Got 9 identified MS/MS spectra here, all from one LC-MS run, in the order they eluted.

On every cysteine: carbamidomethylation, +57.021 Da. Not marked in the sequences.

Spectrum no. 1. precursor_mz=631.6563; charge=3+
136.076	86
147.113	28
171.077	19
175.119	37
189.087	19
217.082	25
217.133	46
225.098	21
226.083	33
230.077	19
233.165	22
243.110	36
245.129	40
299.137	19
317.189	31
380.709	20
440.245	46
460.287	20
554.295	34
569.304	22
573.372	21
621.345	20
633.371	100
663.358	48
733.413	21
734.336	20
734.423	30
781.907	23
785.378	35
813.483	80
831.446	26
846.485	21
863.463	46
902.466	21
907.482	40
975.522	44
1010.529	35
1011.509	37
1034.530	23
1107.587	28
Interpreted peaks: 175.119 is y(1) +R | 633.371 is y(5) | 317.189 is y(5) 2+ | 734.423 is y(6) +T | 863.463 is y(7) +E | 1010.529 is y(8) +F | 1107.587 is y(9) +P | 554.295 is y(9) 2+ | 217.082 is b(2) +TD | 785.378 is b(8) | 189.087 is a(2) | 217.133 is PF-CO internal | 245.129 is PF internal | 136.076 is imm. Y
Putative IDs:
- TDSKGPQAPFETPYVVR as its M+1 isotope [90%]
Modified residues: none
Theoretical neutral mass: 1890.9476 Da
Bonds covered: 7 of 16
Protein's organism: Nematostella vectensis
Precursor neutral mass: 1891.947 Da (M+1 peak)
Order not fixed by the main ion series: T1-D2, S3-A8, P13-V16

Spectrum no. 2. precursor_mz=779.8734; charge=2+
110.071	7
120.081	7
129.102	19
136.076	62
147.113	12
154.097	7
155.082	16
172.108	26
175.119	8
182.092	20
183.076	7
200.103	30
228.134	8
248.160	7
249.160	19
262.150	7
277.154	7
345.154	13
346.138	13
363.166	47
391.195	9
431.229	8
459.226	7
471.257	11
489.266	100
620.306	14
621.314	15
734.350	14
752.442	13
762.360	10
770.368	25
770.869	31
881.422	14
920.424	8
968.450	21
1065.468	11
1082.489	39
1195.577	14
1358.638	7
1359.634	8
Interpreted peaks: 147.113 is y(1) +K | 248.160 is y(2) +T | 489.266 is y(5) +PGS | 620.306 is y(6) +M | 734.350 is y(7) +N | 881.422 is y(8) +F | 968.450 is y(9) +S | 1082.489 is y(10) +N | 1195.577 is y(11) +I | 1358.638 is y(12) +Y | 200.103 is b(2) +QA | 363.166 is b(3) +Y | 129.102 is y(1)-H2O | 471.257 is y(5)-H2O | 1065.468 is y(10)-NH3 | 182.092 is b(2)-H2O | 183.076 is b(2)-NH3 | 345.154 is b(3)-H2O | 346.138 is b(3)-NH3 | 459.226 is b(4)-NH3 | 920.424 is b(8)-H2O | 172.108 is a(2) | 770.368 is precursor-H2O 2+ | 155.082 is PG internal | 228.134 is IN internal | 249.160 is YI-CO internal | 277.154 is YI internal | 391.195 is YIN internal | 120.081 is imm. F | 136.076 is imm. Y | 621.314 is y(6) iso1 | 770.869 is precursor-H2O 2+ iso1 | 1359.634 is y(12) iso1
Putative IDs:
- QAYINSFNMPGSTK as its M+1 isotope [99%]
Modified residues: none
Theoretical neutral mass: 1556.7293 Da
Bonds covered: 10 of 13
Protein's organism: Nematostella vectensis
Precursor neutral mass: 1557.732 Da (M+1 peak)
Order not fixed by the main ion series: Q1-A2, P10-S12

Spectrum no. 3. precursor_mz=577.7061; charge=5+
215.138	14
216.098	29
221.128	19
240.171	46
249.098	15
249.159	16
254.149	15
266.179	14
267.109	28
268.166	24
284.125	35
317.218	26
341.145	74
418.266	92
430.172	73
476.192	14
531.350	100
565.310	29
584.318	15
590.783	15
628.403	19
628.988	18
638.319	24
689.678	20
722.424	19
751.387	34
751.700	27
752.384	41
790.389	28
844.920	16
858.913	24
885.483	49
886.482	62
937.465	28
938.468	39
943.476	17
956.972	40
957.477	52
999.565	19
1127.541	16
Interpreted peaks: 317.218 is y(3) +GLK | 418.266 is y(4) +T | 531.350 is y(5) +I | 266.179 is y(5) 2+ | 584.318 is b(5) | 590.783 is b(10) 2+ | 790.389 is b(14) 2+ | 858.913 is b(15) 2+ +H | 956.972 is b(17) 2+ +PV | 638.319 is b(17) 3+ | 689.678 is b(19) 3+ +PG | 751.700 is b(21) 3+ +EG | 254.149 is VPG internal | 284.125 is PGE internal | 341.145 is PGEG internal | 957.477 is b(17) 2+ iso1
Putative IDs:
- GIYHISDWAHITNAHPVPGEGVITGLK as its M+2 isotope [90%]
Modified residues: none
Theoretical neutral mass: 2881.4875 Da
Bonds covered: 10 of 26
Protein's organism: Nematostella vectensis
Precursor neutral mass: 2883.494 Da (M+2 peak)
Order not fixed by the main ion series: G1-I5, S6-H10, I11-A14, P16-V17, P18-G19, E20-G21, G25-K27

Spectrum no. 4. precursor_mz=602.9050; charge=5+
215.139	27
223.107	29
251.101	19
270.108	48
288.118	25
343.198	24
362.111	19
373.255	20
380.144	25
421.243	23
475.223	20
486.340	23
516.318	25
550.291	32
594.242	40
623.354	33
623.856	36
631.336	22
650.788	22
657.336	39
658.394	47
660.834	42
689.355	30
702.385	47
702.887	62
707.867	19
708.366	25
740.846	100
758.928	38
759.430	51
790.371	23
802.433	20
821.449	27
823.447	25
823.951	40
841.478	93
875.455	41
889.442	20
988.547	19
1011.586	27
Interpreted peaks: 875.455 is y(7) | 988.547 is y(8) +L | 660.834 is y(11) 2+ +SNM | 740.846 is y(12) 2+ +C | 708.366 is y(18) 3+ | 657.336 is b(5) | 550.291 is b(9) 2+ | 707.867 is b(12) 2+ +VDT | 362.111 is CSN internal
Putative IDs:
- VKEYHVETIVDTLCSNMLSDKEQLR as its M+3 isotope [90%]
Modified residues: only the fixed ones
Theoretical neutral mass: 3006.4791 Da
Bonds covered: 8 of 24
Protein's organism: Nematostella vectensis
Precursor neutral mass: 3009.489 Da (M+3 peak)
Order not fixed by the main ion series: V1-H5, V6-E7, T8-I9, V10-T12, S15-M17, S19-R25

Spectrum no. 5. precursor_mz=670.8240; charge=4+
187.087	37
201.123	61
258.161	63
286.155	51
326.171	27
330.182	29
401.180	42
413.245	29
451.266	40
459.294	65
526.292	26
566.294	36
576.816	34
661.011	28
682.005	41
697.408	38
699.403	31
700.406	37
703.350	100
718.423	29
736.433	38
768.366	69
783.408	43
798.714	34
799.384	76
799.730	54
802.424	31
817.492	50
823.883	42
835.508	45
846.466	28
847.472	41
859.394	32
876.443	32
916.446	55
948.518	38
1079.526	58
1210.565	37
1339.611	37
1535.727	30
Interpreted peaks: 451.266 is y(3) +YLR | 566.294 is y(4) +D | 703.350 is y(5) +H | 802.424 is y(6) +V | 1079.526 is y(8) +YN | 1210.565 is y(9) +M | 1339.611 is y(10) +E | 1535.727 is y(12) +PV | 768.366 is y(12) 2+ | 798.714 is y(19) 3+ | 286.155 is b(2) +VW | 401.180 is b(3) +D | 823.883 is y(13)-NH3 2+ | 258.161 is a(2) | 326.171 is PVE internal
Putative IDs:
- VWDLNMEKQPVEMYNVHDYLR as its M+1 isotope [98%]
Modified residues: none
Theoretical neutral mass: 2678.2621 Da
Bonds covered: 10 of 20
Protein's organism: Nematostella vectensis
Precursor neutral mass: 2679.267 Da (M+1 peak)
Order not fixed by the main ion series: V1-W2, L4-Q9, P10-V11, Y14-N15, Y19-R21

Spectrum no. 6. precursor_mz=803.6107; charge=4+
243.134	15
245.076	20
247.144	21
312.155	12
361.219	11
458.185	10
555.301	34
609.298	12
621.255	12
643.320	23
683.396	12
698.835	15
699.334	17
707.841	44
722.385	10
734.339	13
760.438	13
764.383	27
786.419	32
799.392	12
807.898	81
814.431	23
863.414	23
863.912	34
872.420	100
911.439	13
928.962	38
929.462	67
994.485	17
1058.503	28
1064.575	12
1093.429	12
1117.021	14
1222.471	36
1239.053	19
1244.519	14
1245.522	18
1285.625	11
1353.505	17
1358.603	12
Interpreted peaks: 361.219 is y(3) +SVR | 555.301 is y(5) +GH | 683.396 is y(6) +K | 814.431 is y(7) +M | 929.462 is y(8) +D | 1058.503 is y(9) +E | 1285.625 is y(11) +NL | 643.320 is y(11) 2+ | 707.841 is y(12) 2+ +E | 764.383 is y(13) 2+ +I | 807.898 is y(14) 2+ +S | 872.420 is y(15) 2+ +E | 928.962 is y(16) 2+ +I | 994.485 is y(17) 2+ +M | 458.185 is b(5) | 621.255 is b(6) +Y | 734.339 is b(7) +L | 1093.429 is b(10) +DED | 1222.471 is b(11) +E | 1353.505 is b(12) +M | 911.439 is y(8)-H2O | 698.835 is y(12)-H2O 2+ | 699.334 is y(12)-NH3 2+ | 799.392 is y(14)-NH3 2+ | 863.414 is y(15)-H2O 2+ | 863.912 is y(15)-NH3 2+ | 243.134 is IE internal | 245.076 is DE internal
Putative IDs:
- AAEGEYLDEDEMIESIENLEDMKGHSVR as its M+2 isotope [99%]
Modified residues: none
Theoretical neutral mass: 3208.4176 Da
Bonds covered: 17 of 27
Protein's organism: Nematostella vectensis
Precursor neutral mass: 3210.414 Da (M+2 peak)
Order not fixed by the main ion series: A1-E5, D8-D10, N18-L19, G24-H25, S26-R28

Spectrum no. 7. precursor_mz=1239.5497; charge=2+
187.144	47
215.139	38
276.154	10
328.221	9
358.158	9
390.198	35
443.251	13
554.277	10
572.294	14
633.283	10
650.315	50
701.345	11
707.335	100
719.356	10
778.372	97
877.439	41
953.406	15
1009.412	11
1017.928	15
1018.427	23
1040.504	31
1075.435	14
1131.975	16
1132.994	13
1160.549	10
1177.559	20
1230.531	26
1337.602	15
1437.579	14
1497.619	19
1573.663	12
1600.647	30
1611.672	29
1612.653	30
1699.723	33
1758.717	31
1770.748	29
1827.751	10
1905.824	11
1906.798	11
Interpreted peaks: 276.154 is y(2) +EK | 390.198 is y(3) +N | 650.315 is y(5) +PY | 707.335 is y(6) +G | 778.372 is y(7) +A | 877.439 is y(8) +V | 1040.504 is y(9) +Y | 1177.559 is y(10) +H | 1337.602 is y(11) +C | 1497.619 is y(12) +C | 1611.672 is y(13) +N | 1758.717 is y(14) +F | 1905.824 is y(15) +F | 953.406 is y(15) 2+ | 1017.928 is y(16) 2+ +E | 1075.435 is y(17) 2+ +D | 1131.975 is y(18) 2+ +L | 215.139 is b(2) +TL | 328.221 is b(3) +L | 443.251 is b(4) +D | 572.294 is b(5) +E | 719.356 is b(6) +F | 1437.579 is b(11) | 1600.647 is b(12) +Y | 1699.723 is b(13) +V | 1770.748 is b(14) +A | 1827.751 is b(15) +G | 633.283 is y(5)-NH3 | 1160.549 is y(10)-NH3 | 1009.412 is y(16)-NH3 2+ | 554.277 is b(5)-H2O | 701.345 is b(6)-H2O | 1906.798 is b(16)-H2O | 187.144 is a(2) | 1230.531 is precursor-NH3 2+ | 358.158 is LDE internal | 1018.427 is y(16) 2+ iso1
Putative IDs:
- TLLDEFFNCCHYVAGPYNEK as its M+1 isotope [99%]
Modified residues: only the fixed ones
Theoretical neutral mass: 2476.0828 Da
Bonds covered: 16 of 19
Protein's organism: Nematostella vectensis
Precursor neutral mass: 2477.085 Da (M+1 peak)
Order not fixed by the main ion series: T1-L2, P16-Y17, E19-K20

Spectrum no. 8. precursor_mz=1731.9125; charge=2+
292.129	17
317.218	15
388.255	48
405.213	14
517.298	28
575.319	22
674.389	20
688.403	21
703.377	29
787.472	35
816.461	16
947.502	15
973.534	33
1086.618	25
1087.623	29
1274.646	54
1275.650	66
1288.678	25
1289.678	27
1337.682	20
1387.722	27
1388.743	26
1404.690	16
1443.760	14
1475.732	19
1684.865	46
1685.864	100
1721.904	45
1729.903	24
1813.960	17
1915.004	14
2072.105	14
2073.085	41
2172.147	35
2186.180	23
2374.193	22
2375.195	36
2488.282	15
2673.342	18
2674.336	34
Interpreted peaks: 317.218 is y(3) +GIK | 388.255 is y(4) +A | 517.298 is y(5) +E | 703.377 is y(6) +W | 816.461 is y(7) +L | 947.502 is y(8) +M | 674.389 is b(6) | 1721.904 is precursor-H2O 2+
Putative IDs:
- LGLYNLVGEISDVGTTKP[Oxidation]IAEPTEMLWEAGIK as its M+2 isotope [90%]
Modified residues: oxidation on P18
Theoretical neutral mass: 3459.7847 Da
Bonds covered: 7 of 31
Protein's organism: Nematostella vectensis
Precursor neutral mass: 3461.810 Da (M+2 peak)
Order not fixed by the main ion series: L1-L6, V7-E24, G30-K32

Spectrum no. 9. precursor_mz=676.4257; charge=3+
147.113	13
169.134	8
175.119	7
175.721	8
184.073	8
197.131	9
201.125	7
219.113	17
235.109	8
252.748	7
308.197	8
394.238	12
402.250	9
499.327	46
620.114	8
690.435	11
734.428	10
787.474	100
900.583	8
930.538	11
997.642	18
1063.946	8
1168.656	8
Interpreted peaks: 147.113 is y(1) +K | 900.583 is y(8) | 997.642 is y(9) +P | 499.327 is y(9) 2+ | 734.428 is b(6) | 930.538 is b(8) +PV | 201.125 is y(2)-NH3 | 308.197 is PPI internal
Putative IDs:
- FKITMLPVVPPIVLFLAK as its M+1 isotope [90%]
Modified residues: none
Theoretical neutral mass: 2025.2464 Da
Bonds covered: 5 of 17
Protein's organism: Nematostella vectensis
Precursor neutral mass: 2026.255 Da (M+1 peak)
Order not fixed by the main ion series: F1-L6, P7-V8, P11-A17

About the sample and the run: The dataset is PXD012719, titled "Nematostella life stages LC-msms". Sample: Nematostella vectensis. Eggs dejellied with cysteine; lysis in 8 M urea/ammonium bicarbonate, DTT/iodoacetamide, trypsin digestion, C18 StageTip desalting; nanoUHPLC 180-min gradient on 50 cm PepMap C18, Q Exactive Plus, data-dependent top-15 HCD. Proteins were subjected to digestion with trypsin. Fragmentation mode: HCD.